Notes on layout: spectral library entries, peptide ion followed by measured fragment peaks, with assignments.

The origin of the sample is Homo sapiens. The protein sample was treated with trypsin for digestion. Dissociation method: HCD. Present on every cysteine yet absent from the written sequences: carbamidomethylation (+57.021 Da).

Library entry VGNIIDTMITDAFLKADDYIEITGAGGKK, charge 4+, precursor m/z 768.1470
mz:215.139 | I:0.16 | ion:internal IT;
mz:217.081 | I:0.15 | ion:internal DT;
mz:217.136 | I:0.08;
mz:226.118 | I:0.11;
mz:227.175 | I:0.15 | ion:internal II;
mz:228.134 | I:0.13 | ion:internal NI;
mz:229.117 | I:0.22 | ion:internal ID;
mz:233.094 | I:0.08 | ion:internal TM;
mz:242.149 | I:0.11;
mz:243.135 | I:0.10 | ion:internal IE;
mz:257.160 | I:0.08;
mz:271.139 | I:1.00 | ion:b3;
mz:285.156 | I:0.22 | ion:internal GNI;
mz:312.154 | I:0.09 | ion:internal IDT-H2O;
mz:313.187 | I:0.11;
mz:330.112 | I:0.20 | ion:internal DTM-H2O;
mz:330.165 | I:0.24 | ion:internal IDT;
mz:339.202 | I:0.23;
mz:348.122 | I:0.12 | ion:internal DTM;
mz:353.218 | I:0.11;
mz:356.228 | I:0.50 | ion:a4;
mz:367.196 | I:0.08 | ion:b4-NH3;
mz:384.223 | I:0.35 | ion:b4;
mz:389.250 | I:0.10 | ion:y4;
mz:431.237 | I:0.14;
mz:443.197 | I:0.08;
mz:452.292 | I:0.12;
mz:460.287 | I:0.10 | ion:y5;
mz:461.208 | I:0.14 | ion:internal IDTM;
mz:480.281 | I:0.09 | ion:b5-NH3;
mz:497.309 | I:0.11 | ion:b5;
mz:517.308 | I:0.47 | ion:y6;
mz:518.302 | I:0.15;
mz:544.316 | I:0.08;
mz:546.776 | I:0.11;
mz:550.268 | I:0.08;
mz:593.254 | I:0.08;
mz:603.320 | I:0.21;
mz:606.307 | I:0.08;
mz:615.353 | I:0.09;
mz:618.356 | I:0.77 | ion:y7;
mz:631.381 | I:0.13;
mz:659.859 | I:0.10;
mz:676.368 | I:0.09;
mz:682.365 | I:0.08;
mz:706.341 | I:0.09;
mz:719.380 | I:0.09;
mz:723.889 | I:0.08;
mz:731.440 | I:0.42 | ion:y8;
mz:743.412 | I:0.14;
mz:744.404 | I:0.12;
mz:747.401 | I:0.08;
mz:759.413 | I:0.17;
mz:771.473 | I:0.11;
mz:783.412 | I:0.13 | ion:y15++;
mz:810.420 | I:0.10;
mz:816.447 | I:0.10;
mz:820.425 | I:0.08;
mz:839.947 | I:0.11 | ion:y16++;
mz:842.463 | I:0.10 | ion:y9-H2O;
mz:844.426 | I:0.10 | ion:b8;
mz:860.482 | I:0.71 | ion:y9;
mz:862.467 | I:0.08;
mz:872.465 | I:0.20;
mz:896.449 | I:0.09;
mz:902.508 | I:0.09;
mz:913.486 | I:0.11 | ion:y17++;
mz:924.454 | I:0.09;
mz:926.489 | I:0.10;
mz:937.518 | I:0.11;
mz:948.478 | I:0.08;
mz:949.011 | I:0.12 | ion:y18++;
mz:949.495 | I:0.16;
mz:967.489 | I:0.09 | ion:b18++;
mz:973.565 | I:0.22 | ion:y10;
mz:977.466 | I:0.09;
mz:981.516 | I:0.10;
mz:1006.519 | I:0.26 | ion:y19++;
mz:1011.486 | I:0.16;
mz:1048.046 | I:0.08 | ion:y20-H2O++;
mz:1057.041 | I:0.72 | ion:y20++;
mz:1092.567 | I:0.08;
mz:1095.555 | I:0.08;
mz:1098.527 | I:0.29;
mz:1104.568 | I:0.10 | ion:y21-H2O++;
mz:1108.579 | I:0.09;
mz:1113.582 | I:0.43 | ion:y21++;
mz:1124.555 | I:0.09;
mz:1136.629 | I:0.16 | ion:y11;
mz:1179.101 | I:0.21 | ion:y22++;
mz:1211.611 | I:0.22;
mz:1221.627 | I:0.09;
mz:1229.629 | I:0.20 | ion:y23++;
mz:1251.649 | I:0.12 | ion:y12;
mz:1287.150 | I:0.28 | ion:y24++;
mz:1324.686 | I:0.13;
mz:1343.685 | I:0.09 | ion:y25++;
mz:1366.677 | I:0.15 | ion:y13;
mz:1437.703 | I:0.30;
mz:1565.803 | I:0.12 | ion:y15
Reliability: very high